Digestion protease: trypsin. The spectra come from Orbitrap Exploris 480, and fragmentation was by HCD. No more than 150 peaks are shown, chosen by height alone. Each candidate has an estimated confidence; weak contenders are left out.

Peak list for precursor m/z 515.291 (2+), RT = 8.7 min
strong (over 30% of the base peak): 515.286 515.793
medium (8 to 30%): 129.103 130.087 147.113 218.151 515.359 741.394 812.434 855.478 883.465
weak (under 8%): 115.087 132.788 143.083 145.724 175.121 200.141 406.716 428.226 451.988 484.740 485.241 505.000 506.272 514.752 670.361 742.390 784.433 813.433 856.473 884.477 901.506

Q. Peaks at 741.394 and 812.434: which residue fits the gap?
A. Observed difference: 71.040. Matching residue: alanine (A). Residue mass: 71.037.

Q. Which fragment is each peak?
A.
mz,ion
147.113,y1
218.151,y2
143.083,b2
428.226,b4
670.361,b6
741.394,b7
812.434,b8
406.716,b8^2
883.465,b9
129.103,y1-18
130.087,y1-17
200.141,y2-18
115.087,a2
784.433,a8
855.478,a9
813.433,b8 isotope

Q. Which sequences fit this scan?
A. AAERIEAAAK [very strong, 99%]

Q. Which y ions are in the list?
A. y1 and y2.

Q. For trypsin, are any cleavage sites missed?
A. The number of missed sites is 1: after R4.